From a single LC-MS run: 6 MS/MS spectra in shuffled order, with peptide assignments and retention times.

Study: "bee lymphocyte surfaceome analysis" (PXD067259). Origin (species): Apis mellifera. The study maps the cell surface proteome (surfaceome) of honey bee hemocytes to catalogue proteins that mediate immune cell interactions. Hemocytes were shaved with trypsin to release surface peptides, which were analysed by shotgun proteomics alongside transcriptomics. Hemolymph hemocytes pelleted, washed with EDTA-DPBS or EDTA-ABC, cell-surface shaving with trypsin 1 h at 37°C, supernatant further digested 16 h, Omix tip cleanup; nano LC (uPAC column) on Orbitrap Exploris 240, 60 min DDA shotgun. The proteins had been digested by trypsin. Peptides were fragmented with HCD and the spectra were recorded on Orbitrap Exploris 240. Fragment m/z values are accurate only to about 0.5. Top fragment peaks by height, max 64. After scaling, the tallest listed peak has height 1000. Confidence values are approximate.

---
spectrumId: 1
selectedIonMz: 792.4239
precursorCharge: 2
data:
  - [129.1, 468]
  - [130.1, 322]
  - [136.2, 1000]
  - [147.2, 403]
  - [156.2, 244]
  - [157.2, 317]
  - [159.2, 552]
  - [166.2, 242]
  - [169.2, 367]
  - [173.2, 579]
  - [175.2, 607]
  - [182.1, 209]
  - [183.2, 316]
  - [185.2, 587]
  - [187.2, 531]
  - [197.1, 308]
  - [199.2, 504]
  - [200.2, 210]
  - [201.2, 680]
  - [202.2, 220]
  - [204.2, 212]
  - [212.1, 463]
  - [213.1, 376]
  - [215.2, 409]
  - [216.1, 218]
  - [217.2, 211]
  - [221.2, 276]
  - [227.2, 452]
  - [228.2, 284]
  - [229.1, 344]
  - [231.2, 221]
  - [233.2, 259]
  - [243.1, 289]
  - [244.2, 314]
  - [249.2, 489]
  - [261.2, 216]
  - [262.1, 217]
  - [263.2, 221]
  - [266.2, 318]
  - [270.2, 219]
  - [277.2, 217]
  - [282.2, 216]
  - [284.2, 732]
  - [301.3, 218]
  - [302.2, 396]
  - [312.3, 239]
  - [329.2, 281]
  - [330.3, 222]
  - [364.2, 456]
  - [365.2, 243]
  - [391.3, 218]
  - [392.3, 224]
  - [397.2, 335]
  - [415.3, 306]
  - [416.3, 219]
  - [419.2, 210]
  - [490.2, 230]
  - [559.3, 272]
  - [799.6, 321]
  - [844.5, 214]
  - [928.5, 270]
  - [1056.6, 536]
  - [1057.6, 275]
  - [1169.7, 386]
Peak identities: {"136.2": "Y immonium", "157.2": "y1-H2O", "173.2": "a2", "175.2": "y1", "183.2": "b2-H2O", "201.2": "b2", "270.2": "y2-H2O", "284.2": "b3-H2O", "302.2": "b3", "397.2": "b4-H2O", "415.3": "b4", "416.3": "y3", "799.6": "y6", "928.5": "y7", "1056.6": "y8", "1057.6": "y8 isotope", "1169.7": "y9"}
Proposed sequence: ISTLLQEYGYQLR - very strong
Retention time: 40.7 min

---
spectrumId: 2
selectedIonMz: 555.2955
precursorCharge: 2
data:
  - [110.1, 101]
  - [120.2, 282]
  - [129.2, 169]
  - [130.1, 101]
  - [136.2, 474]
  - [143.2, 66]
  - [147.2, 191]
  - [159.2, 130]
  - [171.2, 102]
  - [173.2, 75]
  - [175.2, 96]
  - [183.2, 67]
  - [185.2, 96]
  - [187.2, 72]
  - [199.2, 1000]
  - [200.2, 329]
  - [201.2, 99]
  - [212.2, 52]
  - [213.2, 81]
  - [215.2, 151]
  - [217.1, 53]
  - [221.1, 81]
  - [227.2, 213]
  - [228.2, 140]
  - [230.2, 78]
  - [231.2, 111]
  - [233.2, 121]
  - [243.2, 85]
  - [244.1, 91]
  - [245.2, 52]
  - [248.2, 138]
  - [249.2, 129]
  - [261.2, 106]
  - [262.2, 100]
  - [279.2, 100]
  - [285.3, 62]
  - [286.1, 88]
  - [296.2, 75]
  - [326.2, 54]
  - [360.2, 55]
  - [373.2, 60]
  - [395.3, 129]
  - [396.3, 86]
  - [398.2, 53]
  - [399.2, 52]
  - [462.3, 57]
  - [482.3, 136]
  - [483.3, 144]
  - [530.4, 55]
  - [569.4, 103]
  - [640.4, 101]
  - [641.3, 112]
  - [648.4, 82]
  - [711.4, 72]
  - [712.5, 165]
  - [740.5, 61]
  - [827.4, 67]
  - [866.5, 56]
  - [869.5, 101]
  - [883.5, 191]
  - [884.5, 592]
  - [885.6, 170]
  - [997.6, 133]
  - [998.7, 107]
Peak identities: {"120.2": "F immonium", "129.2": "y1-H2O", "147.2": "y1", "199.2": "a2", "227.2": "b2", "230.2": "y2-H2O", "231.2": "y2-NH3", "248.2": "y2", "395.3": "y3", "399.2": "b4", "482.3": "y4", "640.4": "y6", "711.4": "y7", "866.5": "y9-NH3", "883.5": "y9"}
Proposed sequence: LLGDASASFTK - very strong
Retention time: 20.4 min

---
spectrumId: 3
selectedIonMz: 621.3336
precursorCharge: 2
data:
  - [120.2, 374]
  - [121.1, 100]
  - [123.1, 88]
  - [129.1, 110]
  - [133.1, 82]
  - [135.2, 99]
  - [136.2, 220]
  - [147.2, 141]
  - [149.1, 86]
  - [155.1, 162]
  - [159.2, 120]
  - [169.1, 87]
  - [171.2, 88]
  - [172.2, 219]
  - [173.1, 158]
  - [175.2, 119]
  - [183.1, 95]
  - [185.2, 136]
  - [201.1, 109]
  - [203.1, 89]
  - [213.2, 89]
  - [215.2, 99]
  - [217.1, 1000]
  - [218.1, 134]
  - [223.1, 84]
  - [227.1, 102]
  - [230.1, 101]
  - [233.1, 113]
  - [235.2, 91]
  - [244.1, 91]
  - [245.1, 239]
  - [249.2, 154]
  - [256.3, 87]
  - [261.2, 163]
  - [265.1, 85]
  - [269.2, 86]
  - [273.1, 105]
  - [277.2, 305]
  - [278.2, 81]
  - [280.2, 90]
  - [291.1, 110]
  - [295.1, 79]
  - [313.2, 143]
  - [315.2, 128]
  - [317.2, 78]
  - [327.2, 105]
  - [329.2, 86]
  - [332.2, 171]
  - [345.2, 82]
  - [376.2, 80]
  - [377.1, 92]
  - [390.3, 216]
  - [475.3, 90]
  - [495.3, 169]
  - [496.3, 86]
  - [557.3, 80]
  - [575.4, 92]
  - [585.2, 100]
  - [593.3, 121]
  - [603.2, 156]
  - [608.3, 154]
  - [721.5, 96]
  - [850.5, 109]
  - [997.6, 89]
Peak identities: {"120.2": "F immonium", "129.1": "y1-H2O", "136.2": "Y immonium", "147.2": "y1", "201.1": "y2-NH3", "217.1": "a2", "218.1": "y2", "227.1": "b2-H2O", "245.1": "b2", "315.2": "y3-NH3", "332.2": "y3", "495.3": "y4", "608.3": "y5", "721.5": "y6", "850.5": "y7", "997.6": "y8"}
Proposed sequence: MLFELLYNAK - very strong
Retention time: 53.4 min

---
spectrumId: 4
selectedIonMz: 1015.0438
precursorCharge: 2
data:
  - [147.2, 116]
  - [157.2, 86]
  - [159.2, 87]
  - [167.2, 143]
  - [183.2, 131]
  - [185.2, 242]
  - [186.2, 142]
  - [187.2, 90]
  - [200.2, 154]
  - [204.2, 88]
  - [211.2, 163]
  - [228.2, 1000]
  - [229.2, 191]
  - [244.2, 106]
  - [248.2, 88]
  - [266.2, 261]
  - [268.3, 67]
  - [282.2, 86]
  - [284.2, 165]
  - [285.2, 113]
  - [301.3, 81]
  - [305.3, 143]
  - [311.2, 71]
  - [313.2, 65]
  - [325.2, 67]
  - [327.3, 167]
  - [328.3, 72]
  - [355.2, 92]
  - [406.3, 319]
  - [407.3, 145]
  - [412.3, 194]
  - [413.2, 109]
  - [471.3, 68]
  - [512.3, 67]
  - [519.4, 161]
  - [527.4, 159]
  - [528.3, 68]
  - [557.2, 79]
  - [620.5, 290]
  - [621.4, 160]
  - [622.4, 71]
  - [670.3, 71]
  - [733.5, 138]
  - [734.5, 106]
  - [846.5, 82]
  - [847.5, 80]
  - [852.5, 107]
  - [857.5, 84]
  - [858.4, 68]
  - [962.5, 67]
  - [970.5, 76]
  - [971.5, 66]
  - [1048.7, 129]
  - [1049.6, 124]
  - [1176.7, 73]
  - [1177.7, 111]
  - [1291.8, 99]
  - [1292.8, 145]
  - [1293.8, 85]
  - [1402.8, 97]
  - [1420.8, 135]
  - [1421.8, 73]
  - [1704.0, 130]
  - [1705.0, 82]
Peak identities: {"147.2": "y1", "200.2": "a2", "211.2": "b2-NH3", "228.2": "b2", "248.2": "y2", "305.3": "y3", "327.3": "b3", "406.3": "y4", "519.4": "y5", "620.5": "y6", "733.5": "y7", "846.5": "y8", "1048.7": "y10", "1176.7": "y11", "1291.8": "y12", "1402.8": "y13-NH3"}
Proposed sequence: INVPSVQDQSDIITITGTK - very strong
Retention time: 40.1 min

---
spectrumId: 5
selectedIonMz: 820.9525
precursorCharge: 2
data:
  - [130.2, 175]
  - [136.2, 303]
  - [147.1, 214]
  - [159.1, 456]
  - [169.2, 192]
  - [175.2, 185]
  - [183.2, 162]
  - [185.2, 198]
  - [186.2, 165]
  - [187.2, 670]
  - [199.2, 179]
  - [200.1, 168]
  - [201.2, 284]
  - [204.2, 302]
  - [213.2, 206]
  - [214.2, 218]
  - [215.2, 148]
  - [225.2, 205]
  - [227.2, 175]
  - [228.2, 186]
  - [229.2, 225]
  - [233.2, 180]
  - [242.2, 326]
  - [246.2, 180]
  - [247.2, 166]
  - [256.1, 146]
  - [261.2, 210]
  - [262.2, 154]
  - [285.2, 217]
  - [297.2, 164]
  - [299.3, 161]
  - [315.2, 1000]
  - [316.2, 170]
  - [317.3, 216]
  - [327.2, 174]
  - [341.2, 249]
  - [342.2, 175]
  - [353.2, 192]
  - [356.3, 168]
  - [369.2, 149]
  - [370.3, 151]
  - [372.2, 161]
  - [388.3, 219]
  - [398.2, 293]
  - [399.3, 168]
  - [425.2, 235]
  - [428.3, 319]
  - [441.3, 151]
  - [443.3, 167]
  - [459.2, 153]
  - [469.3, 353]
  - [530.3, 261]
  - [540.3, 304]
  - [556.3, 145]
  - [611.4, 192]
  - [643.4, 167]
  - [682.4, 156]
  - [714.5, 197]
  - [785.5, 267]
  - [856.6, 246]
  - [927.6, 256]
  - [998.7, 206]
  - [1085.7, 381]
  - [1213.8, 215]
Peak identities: {"130.2": "y1-NH3", "147.1": "y1", "159.1": "a2", "169.2": "b2-H2O", "187.2": "b2", "228.2": "y2-H2O", "229.2": "y2-NH3", "246.2": "y2", "297.2": "b3-H2O", "299.3": "y3-H2O", "315.2": "b3", "317.3": "y3", "370.3": "y4-H2O", "388.3": "y4", "428.3": "b4", "441.3": "y5-H2O", "530.3": "y6", "556.3": "b5", "643.4": "b6", "714.5": "b7 or y8", "785.5": "b8 or y9", "856.6": "y10", "927.6": "y11", "998.7": "y12", "1085.7": "y13", "1213.8": "y14"}
Proposed sequence: DAQLQSAAAAALAAAAVK - very strong
Retention time: 45.7 min

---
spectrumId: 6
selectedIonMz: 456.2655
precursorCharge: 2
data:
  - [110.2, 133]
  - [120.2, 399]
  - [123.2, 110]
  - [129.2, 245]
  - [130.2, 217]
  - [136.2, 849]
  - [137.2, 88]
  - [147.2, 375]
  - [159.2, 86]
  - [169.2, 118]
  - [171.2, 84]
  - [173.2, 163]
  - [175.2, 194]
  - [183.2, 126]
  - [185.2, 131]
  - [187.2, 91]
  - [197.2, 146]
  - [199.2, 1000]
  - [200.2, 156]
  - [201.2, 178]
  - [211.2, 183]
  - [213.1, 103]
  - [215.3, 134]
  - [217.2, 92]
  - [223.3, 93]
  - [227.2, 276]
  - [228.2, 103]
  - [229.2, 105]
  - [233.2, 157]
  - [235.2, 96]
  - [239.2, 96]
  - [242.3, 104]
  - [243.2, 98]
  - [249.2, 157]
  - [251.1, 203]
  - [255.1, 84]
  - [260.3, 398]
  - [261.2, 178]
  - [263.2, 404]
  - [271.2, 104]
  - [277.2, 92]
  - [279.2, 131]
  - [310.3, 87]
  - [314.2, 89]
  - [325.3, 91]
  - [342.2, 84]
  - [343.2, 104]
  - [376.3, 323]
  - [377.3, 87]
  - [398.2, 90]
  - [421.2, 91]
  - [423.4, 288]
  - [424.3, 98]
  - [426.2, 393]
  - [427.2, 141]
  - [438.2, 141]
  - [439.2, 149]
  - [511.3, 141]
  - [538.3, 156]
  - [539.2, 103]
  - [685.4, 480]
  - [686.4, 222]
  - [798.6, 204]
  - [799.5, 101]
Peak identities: {"120.2": "F immonium", "136.2": "Y immonium", "147.2": "y1", "199.2": "a2", "227.2": "b2", "242.3": "y2-H2O", "260.3": "y2", "343.2": "y5 2+", "423.4": "y3", "424.3": "y3 isotope", "538.3": "y4", "685.4": "y5", "686.4": "y5 isotope", "798.6": "y6", "799.5": "y6 isotope"}
Proposed sequence: ILFDYLK - very strong
Retention time: 37.3 min